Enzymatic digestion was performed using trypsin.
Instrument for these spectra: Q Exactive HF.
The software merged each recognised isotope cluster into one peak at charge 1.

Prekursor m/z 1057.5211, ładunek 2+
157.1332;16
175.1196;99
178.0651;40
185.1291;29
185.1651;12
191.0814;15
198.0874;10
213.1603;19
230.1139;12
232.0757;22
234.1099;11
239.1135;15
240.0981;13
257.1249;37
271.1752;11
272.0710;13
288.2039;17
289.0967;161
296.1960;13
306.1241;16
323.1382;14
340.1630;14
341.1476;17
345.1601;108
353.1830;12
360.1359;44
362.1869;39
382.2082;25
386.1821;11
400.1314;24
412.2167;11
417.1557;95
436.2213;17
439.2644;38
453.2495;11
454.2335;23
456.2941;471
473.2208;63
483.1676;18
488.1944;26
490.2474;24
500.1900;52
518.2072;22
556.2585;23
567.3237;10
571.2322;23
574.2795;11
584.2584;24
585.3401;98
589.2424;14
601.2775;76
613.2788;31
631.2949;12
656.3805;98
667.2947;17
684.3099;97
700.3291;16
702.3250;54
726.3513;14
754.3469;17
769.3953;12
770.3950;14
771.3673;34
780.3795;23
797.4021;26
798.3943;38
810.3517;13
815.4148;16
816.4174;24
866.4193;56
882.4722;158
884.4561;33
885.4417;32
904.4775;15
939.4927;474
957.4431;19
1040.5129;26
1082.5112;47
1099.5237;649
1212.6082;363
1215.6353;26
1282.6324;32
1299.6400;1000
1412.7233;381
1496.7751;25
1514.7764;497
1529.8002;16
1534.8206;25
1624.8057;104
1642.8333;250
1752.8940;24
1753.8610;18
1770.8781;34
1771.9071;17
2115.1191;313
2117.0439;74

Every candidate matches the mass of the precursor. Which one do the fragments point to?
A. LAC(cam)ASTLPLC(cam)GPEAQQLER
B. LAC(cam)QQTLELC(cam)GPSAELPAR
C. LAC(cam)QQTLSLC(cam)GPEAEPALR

The peptide is LAC(cam)QQTLSLC(cam)GPEAEPALR (C). Matched b and y ions: 4 for A, 13 for B and 18 for C.

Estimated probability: 99%
Fragment annotation: y1 175.1196, y2 288.2039, y4 456.2941, y5 585.3401, y6 656.3805, y8 882.4722, y9 939.4927, y10 1099.5237, y11 1212.6082, y12 1299.6400, y13 1412.7233, y16++ 885.4417, b2 185.1291, b3 345.1601, b4 473.2208, b5 601.2775, b6 702.3250, b7 815.4148, y2-NH3 271.1752, y4-NH3 439.2644, y5-H2O 567.3237, y15-NH3 1624.8057, b6-H2O 684.3099, b7-H2O 797.4021, a2 157.1332, internal-QT 230.1139, internal-AC(cam) 232.0757, internal-QQ 257.1249, internal-C(cam)Q 289.0967, internal-AC(cam)Q 360.1359, internal-C(cam)QQ 417.1557, internal-AC(cam)QQ 488.1944, internal-C(cam)QQT 518.2072